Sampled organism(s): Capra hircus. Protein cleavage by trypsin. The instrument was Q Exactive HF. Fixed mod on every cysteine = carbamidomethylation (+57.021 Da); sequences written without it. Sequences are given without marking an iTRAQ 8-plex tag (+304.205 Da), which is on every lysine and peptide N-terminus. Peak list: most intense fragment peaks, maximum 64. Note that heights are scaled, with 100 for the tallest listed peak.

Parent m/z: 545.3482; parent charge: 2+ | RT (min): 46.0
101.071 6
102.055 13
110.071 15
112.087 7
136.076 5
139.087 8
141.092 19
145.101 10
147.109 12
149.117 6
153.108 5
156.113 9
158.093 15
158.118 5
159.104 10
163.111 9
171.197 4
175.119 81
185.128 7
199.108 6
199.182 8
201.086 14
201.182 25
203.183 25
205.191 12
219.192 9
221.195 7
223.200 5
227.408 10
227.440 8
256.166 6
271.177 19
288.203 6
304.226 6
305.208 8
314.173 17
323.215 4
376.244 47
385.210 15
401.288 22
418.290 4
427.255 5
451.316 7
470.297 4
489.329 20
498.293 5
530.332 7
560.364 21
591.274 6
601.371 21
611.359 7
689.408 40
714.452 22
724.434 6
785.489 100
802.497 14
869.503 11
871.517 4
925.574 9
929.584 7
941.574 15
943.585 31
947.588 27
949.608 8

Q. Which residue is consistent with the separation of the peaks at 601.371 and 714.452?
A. Measured gap 113.081 versus residue mass 113.084: a match to leucine or isoleucine (L/I).

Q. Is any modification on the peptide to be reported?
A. No modifications to list.

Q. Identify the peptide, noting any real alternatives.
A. AIAELIR
Certainty: good, 90%
Close rivals: ALAELLR [speculative, 10%]

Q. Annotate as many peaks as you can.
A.
imm E: 102.055
imm R-NH3: 112.087
y1-NH3+: 158.093
y1+: 175.119
y2-NH3+: 271.177
y2+: 288.203
internal IAE: 314.173
b1+: 376.244
y3+: 401.288
internal IAEL: 427.255
b2+: 489.329
y4+: 530.332
b3+: 560.364
y5+: 601.371
b4+: 689.408
y6+: 714.452
b5+: 802.497

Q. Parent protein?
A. Coiled-coil domain containing 12 (CCDC12, A0A8C2SHY2), residues 147 to 153 (shared; other genes: 1).

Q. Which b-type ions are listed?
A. b1, b2, b3, b4 and b5.

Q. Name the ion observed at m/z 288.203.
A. You are looking at y2+ at m/z 288.203, which corresponds to the last 2 residues (IR), charge 1+.

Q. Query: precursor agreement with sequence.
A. Error -3.9 ppm vs. calculated m/z 545.3503.